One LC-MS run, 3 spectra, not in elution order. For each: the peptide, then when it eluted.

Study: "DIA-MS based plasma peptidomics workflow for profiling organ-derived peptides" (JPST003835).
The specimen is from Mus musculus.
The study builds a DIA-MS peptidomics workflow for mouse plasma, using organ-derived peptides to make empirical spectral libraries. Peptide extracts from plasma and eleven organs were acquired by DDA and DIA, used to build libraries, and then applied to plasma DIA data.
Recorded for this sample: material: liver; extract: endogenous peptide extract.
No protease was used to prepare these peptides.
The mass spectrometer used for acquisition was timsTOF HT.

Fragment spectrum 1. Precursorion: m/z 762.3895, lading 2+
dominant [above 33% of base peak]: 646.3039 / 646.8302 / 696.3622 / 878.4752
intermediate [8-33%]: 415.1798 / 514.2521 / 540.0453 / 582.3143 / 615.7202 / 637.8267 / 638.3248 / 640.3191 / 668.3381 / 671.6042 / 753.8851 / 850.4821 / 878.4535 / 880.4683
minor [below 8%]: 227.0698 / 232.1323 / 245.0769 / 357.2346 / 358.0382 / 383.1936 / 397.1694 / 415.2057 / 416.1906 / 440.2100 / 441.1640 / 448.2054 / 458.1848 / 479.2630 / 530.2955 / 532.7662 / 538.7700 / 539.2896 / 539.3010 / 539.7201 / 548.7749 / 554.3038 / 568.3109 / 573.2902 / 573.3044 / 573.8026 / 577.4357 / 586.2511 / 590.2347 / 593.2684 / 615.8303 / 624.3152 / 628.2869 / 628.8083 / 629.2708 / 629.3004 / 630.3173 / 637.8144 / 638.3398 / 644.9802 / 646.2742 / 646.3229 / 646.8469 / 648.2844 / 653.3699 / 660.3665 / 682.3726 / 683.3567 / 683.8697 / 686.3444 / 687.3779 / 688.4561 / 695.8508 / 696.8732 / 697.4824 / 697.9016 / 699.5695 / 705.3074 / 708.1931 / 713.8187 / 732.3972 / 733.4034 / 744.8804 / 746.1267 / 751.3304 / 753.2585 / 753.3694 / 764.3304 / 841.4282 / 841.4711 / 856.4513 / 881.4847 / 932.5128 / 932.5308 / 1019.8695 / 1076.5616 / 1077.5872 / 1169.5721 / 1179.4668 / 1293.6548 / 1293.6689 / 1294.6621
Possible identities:
* TPRPTDPIPTSEVN [very high]
Fragment ions: 232.13 -> y2, 383.19 -> b7²⁺, 448.21 -> y4, 479.26 -> b9-H2O²⁺, 514.25 -> int(PTSEV), 573.30 -> b11-H2O²⁺, 573.80 -> b11-NH3²⁺, 582.31 -> b11²⁺, 628.29 -> y6-H2O, 629.27 -> y6-NH3, 637.83 -> b12-H2O²⁺, 638.32 -> b12-NH3²⁺, 646.30 -> y6, 646.83 -> b12²⁺, 668.34 -> b6, 696.36 -> b13²⁺, 753.89 -> prec-NH3²⁺, 850.48 -> a8, 856.45 -> y8, 878.48 -> b8, 1076.56 -> b10, 1169.57 -> y11
Eluted at 20.4 min

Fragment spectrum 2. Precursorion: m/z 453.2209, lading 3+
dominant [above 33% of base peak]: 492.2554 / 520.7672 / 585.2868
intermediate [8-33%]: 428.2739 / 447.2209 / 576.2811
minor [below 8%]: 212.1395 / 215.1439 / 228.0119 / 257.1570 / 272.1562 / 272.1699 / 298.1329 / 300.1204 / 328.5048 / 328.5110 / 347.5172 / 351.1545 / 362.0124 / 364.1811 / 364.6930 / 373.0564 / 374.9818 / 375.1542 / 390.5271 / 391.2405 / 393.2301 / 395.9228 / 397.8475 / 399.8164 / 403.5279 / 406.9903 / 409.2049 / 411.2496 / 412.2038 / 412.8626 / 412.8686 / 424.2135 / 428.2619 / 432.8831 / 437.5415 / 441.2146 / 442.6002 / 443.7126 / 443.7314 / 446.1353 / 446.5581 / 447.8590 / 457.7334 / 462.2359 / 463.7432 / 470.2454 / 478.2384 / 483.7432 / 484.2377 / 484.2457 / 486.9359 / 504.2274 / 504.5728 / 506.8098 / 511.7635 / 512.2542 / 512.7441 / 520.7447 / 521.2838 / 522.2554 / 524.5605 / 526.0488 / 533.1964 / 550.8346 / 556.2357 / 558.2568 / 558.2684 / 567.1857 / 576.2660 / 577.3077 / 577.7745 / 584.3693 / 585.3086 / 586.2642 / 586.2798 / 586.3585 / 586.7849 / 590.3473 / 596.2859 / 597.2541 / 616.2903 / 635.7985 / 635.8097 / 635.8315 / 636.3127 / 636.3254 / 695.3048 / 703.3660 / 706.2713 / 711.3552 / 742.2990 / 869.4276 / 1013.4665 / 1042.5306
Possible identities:
* STEGPGTGQDRPR [very high]
Fragment ions: 272.16 -> y4²⁺, 272.17 -> y2, 300.12 -> b3-H2O, 364.69 -> y6²⁺, 375.15 -> b4, 390.53 -> y11³⁺, 411.25 -> y3-NH3, 424.21 -> y12³⁺, 428.27 -> y3, 443.73 -> y8²⁺, 447.22 -> prec-H2O³⁺, 483.74 -> y9-NH3²⁺, 492.26 -> y9²⁺, 511.76 -> y10-H2O²⁺, 512.25 -> y10-NH3²⁺, 520.77 -> y10²⁺, 556.24 -> int(PGTGQD), 576.28 -> y11-H2O²⁺, 585.29 -> y11²⁺, 635.81 -> y12²⁺, 636.31 -> y12²⁺ iso1, 711.36 -> y6-NH3, 869.43 -> y8-NH3
Eluted at 5.5 min

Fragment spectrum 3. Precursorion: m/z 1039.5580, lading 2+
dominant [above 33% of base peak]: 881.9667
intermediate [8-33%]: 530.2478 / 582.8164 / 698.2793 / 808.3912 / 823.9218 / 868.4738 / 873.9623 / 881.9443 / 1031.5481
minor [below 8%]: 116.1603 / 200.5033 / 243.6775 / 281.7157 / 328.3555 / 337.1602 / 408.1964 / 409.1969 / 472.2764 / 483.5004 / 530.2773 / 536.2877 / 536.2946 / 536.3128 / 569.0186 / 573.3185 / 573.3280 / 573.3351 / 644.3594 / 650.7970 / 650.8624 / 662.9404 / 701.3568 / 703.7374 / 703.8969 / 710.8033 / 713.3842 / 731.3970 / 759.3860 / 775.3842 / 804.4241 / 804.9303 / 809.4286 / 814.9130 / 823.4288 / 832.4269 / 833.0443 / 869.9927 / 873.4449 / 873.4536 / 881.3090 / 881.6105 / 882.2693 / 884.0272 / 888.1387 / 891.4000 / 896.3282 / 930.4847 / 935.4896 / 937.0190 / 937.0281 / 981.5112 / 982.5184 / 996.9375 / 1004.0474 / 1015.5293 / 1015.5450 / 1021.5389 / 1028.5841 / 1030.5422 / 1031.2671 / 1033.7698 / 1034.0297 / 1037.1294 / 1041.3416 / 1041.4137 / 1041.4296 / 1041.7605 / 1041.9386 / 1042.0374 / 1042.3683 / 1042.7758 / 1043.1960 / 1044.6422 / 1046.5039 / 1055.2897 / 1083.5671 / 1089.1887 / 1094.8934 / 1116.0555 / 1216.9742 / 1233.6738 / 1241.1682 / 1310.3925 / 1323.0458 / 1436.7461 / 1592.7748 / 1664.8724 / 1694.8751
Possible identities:
* AHQAKEAAQKAVNSATGVPTV [very high]
Fragment ions: 337.16 -> b3, 408.20 -> b4, 472.28 -> y5, 536.29 -> b5, 573.33 -> y6, 644.36 -> y7, 713.38 -> y8-H2O, 731.40 -> y8, 823.43 -> b17-H2O²⁺, 823.92 -> b17-NH3²⁺, 832.43 -> b17²⁺, 873.45 -> b18-NH3²⁺, 881.97 -> b18²⁺, 930.48 -> b19²⁺, 935.49 -> y19²⁺, 1004.05 -> y20²⁺, 1015.55 -> y11, 1030.54 -> prec-H2O²⁺, 1233.67 -> b12
Eluted at 14.9 min